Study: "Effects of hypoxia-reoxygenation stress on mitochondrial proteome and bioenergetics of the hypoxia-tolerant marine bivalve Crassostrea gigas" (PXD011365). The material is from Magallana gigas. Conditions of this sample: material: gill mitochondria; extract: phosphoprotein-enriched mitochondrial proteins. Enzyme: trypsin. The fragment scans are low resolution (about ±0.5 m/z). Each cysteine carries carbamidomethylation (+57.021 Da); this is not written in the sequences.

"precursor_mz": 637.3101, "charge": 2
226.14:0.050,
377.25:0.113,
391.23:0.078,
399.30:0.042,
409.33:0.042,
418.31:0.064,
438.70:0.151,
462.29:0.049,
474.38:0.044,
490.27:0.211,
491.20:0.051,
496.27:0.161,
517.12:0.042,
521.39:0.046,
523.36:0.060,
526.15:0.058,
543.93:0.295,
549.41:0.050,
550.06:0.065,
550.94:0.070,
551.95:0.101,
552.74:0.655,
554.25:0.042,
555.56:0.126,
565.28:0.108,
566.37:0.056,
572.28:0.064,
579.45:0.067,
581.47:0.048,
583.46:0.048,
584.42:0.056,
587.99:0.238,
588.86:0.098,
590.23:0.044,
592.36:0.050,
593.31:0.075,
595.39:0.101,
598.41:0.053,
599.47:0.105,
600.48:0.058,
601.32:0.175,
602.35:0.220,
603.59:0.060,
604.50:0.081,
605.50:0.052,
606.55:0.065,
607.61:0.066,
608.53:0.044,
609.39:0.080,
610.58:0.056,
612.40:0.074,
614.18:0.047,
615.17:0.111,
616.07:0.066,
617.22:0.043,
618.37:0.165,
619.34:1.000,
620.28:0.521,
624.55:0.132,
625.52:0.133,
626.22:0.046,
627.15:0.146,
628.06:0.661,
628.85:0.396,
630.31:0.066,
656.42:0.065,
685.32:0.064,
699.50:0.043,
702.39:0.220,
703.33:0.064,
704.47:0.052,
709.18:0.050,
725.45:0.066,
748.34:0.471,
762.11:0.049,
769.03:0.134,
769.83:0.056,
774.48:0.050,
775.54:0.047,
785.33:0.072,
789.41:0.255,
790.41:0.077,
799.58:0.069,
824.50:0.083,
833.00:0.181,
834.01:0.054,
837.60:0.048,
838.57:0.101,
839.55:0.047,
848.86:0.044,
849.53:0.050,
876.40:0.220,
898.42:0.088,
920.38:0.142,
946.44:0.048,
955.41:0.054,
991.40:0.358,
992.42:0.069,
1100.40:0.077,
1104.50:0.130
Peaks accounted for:
418.31  y4
496.27  y9++
554.25  b6-H2O
565.28  y5
572.28  b6
628.06  parent-H2O++
685.32  y6-NH3
702.39  y6
703.33  y6 isotope
709.18  b7
789.41  y7
790.41  y7 isotope
920.38  y8
955.41  b9
991.40  y9
992.42  y9 isotope
Likeliest peptide: GPQAMSHFVGSR
P(correct): 99%
Mods: none
Error: +1.8 ppm
Share of listed intensity explained: 20%
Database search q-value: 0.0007
Protein match: Small ribosomal subunit protein mS31 (A0A8W8JDX6)
Residues: 665-676
Measured neutral mass: 1272.606 Da